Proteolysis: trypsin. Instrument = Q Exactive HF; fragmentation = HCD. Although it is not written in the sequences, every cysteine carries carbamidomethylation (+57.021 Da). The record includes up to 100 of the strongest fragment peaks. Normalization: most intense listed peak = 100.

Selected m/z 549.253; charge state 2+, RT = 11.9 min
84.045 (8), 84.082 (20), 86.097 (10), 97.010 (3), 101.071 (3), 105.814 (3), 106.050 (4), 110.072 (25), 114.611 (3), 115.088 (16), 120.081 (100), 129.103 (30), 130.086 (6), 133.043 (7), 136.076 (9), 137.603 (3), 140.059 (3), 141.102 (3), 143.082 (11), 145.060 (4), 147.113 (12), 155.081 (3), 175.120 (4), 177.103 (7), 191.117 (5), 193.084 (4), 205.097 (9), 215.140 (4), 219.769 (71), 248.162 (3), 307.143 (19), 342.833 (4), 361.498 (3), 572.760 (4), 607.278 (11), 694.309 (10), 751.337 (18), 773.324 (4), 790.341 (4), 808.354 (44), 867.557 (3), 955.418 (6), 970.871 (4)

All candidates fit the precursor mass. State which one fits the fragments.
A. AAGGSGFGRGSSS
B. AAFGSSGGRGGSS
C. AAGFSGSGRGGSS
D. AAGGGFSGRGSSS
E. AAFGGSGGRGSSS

AAFGGSGGRGSSS, choice E. Ion matches (b and y): 4 for A, 6 for B, 6 for C, 4 for D and 8 for E.

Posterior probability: 0.99
Peaks accounted for: 120.081 immonium F, 808.354 y10, 751.337 y9, 115.088 a2, 143.082 b2, 607.278 y7, 694.309 y8, 205.097 internal FG, 177.103 internal FG-CO, 955.418 y11, 790.341 y10-H2O, 193.084 y2, 106.050 y1, 145.060 internal GS